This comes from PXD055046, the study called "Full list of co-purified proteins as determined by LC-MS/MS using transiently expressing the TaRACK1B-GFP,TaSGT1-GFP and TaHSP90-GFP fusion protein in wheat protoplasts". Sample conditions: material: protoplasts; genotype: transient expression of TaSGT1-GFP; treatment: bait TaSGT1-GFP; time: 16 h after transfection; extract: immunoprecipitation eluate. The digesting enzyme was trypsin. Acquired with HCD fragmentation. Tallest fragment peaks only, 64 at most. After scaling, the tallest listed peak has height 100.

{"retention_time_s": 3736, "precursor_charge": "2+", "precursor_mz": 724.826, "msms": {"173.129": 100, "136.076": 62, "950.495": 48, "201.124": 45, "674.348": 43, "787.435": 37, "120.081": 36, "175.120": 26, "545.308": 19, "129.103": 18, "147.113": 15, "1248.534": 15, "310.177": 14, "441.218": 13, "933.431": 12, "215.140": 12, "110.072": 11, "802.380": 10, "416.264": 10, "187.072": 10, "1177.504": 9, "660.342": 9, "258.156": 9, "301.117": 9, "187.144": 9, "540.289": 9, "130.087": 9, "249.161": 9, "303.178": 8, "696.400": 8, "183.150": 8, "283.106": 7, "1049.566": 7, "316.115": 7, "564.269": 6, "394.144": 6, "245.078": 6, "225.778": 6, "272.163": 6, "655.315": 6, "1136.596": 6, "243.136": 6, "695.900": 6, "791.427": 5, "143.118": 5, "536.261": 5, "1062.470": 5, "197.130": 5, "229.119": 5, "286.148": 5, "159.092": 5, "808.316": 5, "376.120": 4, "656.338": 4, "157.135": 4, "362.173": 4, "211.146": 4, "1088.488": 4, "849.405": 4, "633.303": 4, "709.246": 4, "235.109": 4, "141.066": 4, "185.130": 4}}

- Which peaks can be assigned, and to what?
  120.08: Imm-F
129.10: y1-H2O
130.09: y1-NH3
136.08: Imm-Y
147.11: y1
157.14: int LA-CO
173.13: a2
185.13: int LA
187.07: int AD
201.12: b2
245.08: int DE
272.16: b3
310.18: y2
316.12: int ADE
362.17: int FDV
376.12: int DEM
394.14: int MFD
441.22: y3
540.29: y4
655.32: y5
802.38: y6
933.43: y7
1062.47: y8
1177.50: y9
1248.53: y10

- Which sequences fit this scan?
  SLADEMFDVMYK
Assignment confidence: secure
Likely co-fragmented peptide: LTDSFLDGTSSVYLEELQR/3 at m/z 725.03, with y1 175.12, b2 215.14, y2 303.18, y3 416.26, y4 545.31, b5 564.27, y5 674.35, y6 787.44, b8 849.41, y7 950.50, y8 1049.57, y9 1136.60